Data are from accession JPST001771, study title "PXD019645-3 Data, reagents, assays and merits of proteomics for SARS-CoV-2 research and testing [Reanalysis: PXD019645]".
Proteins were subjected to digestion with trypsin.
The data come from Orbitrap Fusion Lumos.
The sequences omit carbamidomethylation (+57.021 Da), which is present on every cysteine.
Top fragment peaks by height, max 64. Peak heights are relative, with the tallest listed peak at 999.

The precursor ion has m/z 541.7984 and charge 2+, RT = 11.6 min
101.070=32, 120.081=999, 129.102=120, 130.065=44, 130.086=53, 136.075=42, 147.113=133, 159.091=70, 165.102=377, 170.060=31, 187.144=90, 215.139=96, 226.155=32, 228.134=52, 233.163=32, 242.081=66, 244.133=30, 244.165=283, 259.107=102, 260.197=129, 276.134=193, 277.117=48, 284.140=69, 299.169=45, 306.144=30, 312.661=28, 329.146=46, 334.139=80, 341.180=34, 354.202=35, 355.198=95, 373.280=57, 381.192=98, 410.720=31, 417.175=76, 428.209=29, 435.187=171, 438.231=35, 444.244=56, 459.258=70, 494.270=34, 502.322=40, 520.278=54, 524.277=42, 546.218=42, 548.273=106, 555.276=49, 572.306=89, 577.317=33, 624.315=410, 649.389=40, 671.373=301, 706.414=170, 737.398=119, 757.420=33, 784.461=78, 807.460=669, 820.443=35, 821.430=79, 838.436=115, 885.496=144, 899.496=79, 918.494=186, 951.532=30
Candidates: {"FQTGFEILK": "99%"}
PTMs: none | Molecular formula: C52H79N11O14 | Theoretical neutral mass: 1081.5808 Da | Intensity explained: 48% | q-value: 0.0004 | Observed mass: 1081.582 Da | Order not shown by the fragments: F1-Q2
Assigned peaks:
  120.081 immonium F
  807.460 y7
  276.134 b2
  918.494 y8-NH3
  435.187 TGFE internal
  706.414 y6
  147.113 y1
  260.197 y2
  129.102 y1-H2O
  259.107 b2-NH3
  334.139 GFE internal
  417.175 b4-NH3
  459.258 y8-H2O^2+
  373.280 y3
  130.086 y1-NH3
  277.117 FE internal
  502.322 y4
  649.389 y5
  101.070 immonium Q
  306.144 TGF internal